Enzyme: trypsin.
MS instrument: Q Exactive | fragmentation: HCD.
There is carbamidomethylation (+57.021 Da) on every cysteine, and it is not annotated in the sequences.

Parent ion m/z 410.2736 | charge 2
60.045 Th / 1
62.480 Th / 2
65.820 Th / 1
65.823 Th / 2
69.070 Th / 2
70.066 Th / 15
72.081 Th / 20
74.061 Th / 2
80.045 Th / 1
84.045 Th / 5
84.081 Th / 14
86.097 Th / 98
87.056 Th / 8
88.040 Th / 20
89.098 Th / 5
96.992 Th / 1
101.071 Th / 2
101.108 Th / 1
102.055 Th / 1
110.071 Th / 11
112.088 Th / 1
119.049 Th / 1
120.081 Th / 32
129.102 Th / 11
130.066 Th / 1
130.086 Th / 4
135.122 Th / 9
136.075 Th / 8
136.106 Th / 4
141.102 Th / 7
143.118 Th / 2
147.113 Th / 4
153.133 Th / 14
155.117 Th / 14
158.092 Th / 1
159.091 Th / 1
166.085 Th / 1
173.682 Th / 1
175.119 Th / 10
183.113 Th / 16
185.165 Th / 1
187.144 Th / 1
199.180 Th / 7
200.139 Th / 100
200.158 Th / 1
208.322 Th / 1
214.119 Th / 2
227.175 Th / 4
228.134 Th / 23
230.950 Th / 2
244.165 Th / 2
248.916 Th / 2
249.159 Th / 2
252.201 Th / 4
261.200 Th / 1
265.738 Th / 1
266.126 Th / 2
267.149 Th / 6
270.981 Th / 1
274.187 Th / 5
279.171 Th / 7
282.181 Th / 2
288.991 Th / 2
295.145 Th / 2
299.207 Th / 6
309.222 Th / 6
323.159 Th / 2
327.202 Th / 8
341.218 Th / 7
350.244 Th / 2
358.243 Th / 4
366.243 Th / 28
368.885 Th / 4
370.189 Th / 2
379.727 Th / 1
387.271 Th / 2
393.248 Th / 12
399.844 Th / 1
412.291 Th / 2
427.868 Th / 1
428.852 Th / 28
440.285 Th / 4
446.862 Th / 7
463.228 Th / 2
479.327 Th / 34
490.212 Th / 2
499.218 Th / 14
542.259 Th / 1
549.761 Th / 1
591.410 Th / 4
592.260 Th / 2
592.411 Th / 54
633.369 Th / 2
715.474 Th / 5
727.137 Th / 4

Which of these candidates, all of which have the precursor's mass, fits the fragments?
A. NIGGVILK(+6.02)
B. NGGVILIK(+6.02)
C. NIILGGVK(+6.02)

The peptide is NIILGGVK(+6.02) (C). Number of matched b and y ions: 3 for A, 1 for B and 8 for C.

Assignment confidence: almost certain
Peak assignments: 72.081 immonium V | 86.097 immonium L/I | 87.056 a1 | 135.122 y1-H2O | 136.106 y1-NH3 | 153.133 y1 | 199.180 int(II-CO) | 200.139 a2 | 214.119 int(GGV) | 227.175 int(II) | 228.134 b2 | 252.201 y2 | 309.222 y3 | 327.202 int(LGGV) | 341.218 b3 | 366.243 y4 | 479.327 y5 | 592.411 y6